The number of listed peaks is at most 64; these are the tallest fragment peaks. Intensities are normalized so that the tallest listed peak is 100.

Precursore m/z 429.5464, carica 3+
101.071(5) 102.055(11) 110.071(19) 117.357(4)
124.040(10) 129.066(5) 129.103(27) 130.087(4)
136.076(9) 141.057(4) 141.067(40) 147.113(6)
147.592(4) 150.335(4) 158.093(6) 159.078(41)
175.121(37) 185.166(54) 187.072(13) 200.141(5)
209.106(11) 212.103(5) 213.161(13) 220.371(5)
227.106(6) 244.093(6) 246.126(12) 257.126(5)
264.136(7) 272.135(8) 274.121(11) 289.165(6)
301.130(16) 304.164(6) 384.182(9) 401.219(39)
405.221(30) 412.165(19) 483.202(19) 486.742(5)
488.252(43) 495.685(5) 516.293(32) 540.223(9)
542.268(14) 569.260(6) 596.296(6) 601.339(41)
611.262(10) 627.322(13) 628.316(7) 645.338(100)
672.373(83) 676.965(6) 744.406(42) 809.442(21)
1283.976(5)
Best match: GEQYHALSPER [firm]
Modified residues: none
Calculated monoisotopic mass: 1285.6051 Da
Share of listed intensity explained: 45%
Backbone bonds with an ion: 8 of 10
Measured neutral mass: 1285.617 Da
Peak assignments: 175.121 y1; 304.164 y2; 401.219 y3; 488.252 y4; 601.339 y5; 672.373 y6; 809.442 y7; 405.221 y7^2+; 187.072 b2; 158.093 y1-NH3; 542.268 y9-NH3^2+; 159.078 a2; 209.106 internal HA; 227.106 internal PE; 301.130 internal YH; 101.071 immonium Q; 102.055 immonium E; 110.071 immonium H; 136.076 immonium Y

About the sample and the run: Enzyme: trypsin. Spectra were acquired by HCD fragmentation; the instrument was Orbitrap Fusion Lumos.